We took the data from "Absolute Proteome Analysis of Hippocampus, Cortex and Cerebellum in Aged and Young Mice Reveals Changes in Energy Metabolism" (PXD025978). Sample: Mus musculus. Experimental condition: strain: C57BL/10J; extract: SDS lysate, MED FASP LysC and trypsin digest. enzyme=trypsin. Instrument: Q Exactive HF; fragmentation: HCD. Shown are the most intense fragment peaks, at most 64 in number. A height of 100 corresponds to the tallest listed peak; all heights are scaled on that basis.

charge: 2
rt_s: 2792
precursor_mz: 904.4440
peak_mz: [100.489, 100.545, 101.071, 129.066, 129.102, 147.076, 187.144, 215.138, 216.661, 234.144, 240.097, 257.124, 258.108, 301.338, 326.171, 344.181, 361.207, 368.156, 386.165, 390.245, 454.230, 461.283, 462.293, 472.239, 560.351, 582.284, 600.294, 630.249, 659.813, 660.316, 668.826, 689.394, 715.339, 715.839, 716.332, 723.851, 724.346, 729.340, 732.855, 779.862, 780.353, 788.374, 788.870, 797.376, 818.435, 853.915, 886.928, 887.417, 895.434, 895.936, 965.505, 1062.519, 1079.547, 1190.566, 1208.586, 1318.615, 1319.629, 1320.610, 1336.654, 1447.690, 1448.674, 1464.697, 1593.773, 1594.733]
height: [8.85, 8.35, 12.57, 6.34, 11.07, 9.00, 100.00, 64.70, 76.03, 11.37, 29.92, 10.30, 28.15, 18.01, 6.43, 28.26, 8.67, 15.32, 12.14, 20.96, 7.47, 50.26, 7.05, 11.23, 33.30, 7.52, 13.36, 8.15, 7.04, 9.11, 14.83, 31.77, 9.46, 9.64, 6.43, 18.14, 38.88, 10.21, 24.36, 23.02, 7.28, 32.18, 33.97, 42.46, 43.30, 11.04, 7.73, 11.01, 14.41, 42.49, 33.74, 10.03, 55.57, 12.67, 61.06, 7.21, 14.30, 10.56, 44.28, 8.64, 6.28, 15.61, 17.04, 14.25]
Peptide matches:
1. TLEQQENFEEVARSK [high]
Modifications: none | Formula: C76H122N22O29 | Calculated mass: 1806.8748 Da | Share of listed intensity explained: 79% | Protein: Ankyrin-3 (Ank3, G5E8K5) | Protein's organism: Mus musculus | Measured neutral mass: 1806.873 Da
Assigned peaks:
  101.071 immonium Q
  129.102 y1-H2O
  187.144 a2
  215.138 b2
  234.144 y2
  240.097 int(EQ-H2O)
  257.124 int(QQ)
  258.108 int(EQ)
  326.171 b3-H2O
  344.181 b3
  368.156 int(EQQ-H2O)
  386.165 int(EQQ)
  390.245 y3
  454.230 b4-H2O
  461.283 y4
  472.239 b4
  560.351 y5
  582.284 b5-H2O
  600.294 b5
  660.316 y11-NH3++
  668.826 y11++
  689.394 y6
  723.851 y12-H2O++
  724.346 y12-NH3++
  729.340 b6
  732.855 y12++
  788.374 y13-H2O++
  788.870 y13-NH3++
  797.376 y13++
  818.435 y7
  853.915 y14++
  895.434 precursor-H2O++
  895.936 precursor-NH3++
  965.505 y8
  1062.519 y9-NH3
  1079.547 y9
  1190.566 y10-H2O
  1208.586 y10
  1319.629 y11-NH3
  1336.654 y11
  1447.690 y12-NH3
  1464.697 y12